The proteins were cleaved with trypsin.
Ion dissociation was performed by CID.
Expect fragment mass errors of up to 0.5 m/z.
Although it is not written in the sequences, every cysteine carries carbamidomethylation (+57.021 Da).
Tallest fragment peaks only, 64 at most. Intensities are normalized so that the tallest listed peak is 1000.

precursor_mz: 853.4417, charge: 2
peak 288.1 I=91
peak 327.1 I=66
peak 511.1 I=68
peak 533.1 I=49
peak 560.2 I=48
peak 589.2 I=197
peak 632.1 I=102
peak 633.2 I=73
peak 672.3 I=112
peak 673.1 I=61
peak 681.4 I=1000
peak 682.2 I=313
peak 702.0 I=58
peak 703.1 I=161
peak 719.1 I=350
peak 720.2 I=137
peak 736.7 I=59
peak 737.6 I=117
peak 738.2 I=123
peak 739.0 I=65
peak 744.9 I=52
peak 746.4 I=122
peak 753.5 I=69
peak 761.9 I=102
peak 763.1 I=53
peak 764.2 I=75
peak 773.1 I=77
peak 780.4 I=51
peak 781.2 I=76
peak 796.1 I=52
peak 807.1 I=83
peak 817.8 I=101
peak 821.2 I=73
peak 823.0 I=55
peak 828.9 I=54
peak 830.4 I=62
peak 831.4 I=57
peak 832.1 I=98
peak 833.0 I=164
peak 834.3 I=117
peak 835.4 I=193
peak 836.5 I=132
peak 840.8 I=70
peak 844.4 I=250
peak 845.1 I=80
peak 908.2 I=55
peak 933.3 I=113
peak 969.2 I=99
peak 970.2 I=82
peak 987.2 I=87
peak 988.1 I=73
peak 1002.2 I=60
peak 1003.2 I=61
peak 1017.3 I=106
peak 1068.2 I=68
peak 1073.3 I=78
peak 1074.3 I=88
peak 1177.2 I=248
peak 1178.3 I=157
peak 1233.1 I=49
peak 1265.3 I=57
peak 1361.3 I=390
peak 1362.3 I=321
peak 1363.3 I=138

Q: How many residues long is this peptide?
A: 16 residues long.

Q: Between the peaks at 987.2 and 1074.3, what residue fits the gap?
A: The gap equals 87.1 and corresponds to serine (S), which has a residue mass of 87.0.

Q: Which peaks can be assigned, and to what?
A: 288.1 is y2; 327.1 is b4-H2O; 511.1 is b6-H2O; 589.2 is y10++; 632.1 is y5; 672.3 is y12-H2O++; 681.4 is y12++; 719.1 is y6; 720.2 is y6 M+1; 738.2 is y13++; 773.1 is b8; 781.2 is y14++; 832.1 is y7; 844.4 is p-H2O++; 933.3 is y8; 969.2 is b10-H2O; 987.2 is b10; 1074.3 is b11; 1361.3 is y12; 1362.3 is y12 M+1

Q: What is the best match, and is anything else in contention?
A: SGSLPSPFTISQTDLR
Confidence: near certain, 99%

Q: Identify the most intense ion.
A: The ion y12++ accounts for m/z 681.4: the last 12 residues (PSPFTISQTDLR), charge 2+.

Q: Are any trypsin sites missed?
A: It has none.

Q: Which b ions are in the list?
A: b8, b10 and b11.

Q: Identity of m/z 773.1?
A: That's b8 at m/z 773.1, in other words the first 8 residues (SGSLPSPF), charge 1+.